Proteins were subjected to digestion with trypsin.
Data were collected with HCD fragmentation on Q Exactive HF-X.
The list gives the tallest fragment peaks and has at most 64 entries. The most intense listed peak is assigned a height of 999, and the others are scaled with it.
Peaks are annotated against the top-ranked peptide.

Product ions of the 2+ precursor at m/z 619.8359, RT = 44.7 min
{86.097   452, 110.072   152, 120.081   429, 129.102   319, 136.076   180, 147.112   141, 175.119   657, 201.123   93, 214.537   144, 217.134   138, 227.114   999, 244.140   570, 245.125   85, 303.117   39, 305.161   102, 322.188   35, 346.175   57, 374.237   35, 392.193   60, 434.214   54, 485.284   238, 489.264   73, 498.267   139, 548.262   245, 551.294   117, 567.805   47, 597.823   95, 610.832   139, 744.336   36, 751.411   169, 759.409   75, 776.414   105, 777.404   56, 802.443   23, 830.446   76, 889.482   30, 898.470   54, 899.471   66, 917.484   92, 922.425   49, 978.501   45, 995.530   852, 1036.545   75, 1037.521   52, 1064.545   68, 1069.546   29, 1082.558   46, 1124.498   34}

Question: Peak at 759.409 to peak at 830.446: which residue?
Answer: The interval measures 71.037 and matches alanine (A), residue mass 71.037.

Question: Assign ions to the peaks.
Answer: y(1) (175.12), y(2) (322.19), y(5) (551.29), y(7) (751.41), y(8) (898.47), y(9) (995.53), y(9)^2+ (498.27), b(2) (244.14), b(7) (759.41), b(8) (830.45), b(9) (917.48), b(10) (1064.55), y(2)-NH3 (305.16), y(3)-NH3 (392.19), y(9)-NH3 (978.50), y(9)-H2O^2+ (489.26), y(10)-NH3^2+ (567.81), b(2)-NH3 (227.11), b(9)-H2O (899.47), a(9) (889.48), precursor-H2O^2+ (610.83), int TV (201.12), int PFT (346.18), imm F (120.08)

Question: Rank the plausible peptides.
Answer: SRPFTVAASFR
Match probability: 0.99
Competing matches: none

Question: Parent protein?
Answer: LIM domain and actin-binding protein 1 (Lima1, Q9ERG0), residues 586 to 596.

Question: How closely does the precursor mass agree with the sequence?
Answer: A theoretical m/z of 619.8357 puts the error at +0.4 ppm.

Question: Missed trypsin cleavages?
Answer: None present.

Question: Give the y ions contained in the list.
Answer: y1, y2, y5, y7, y8 and y9.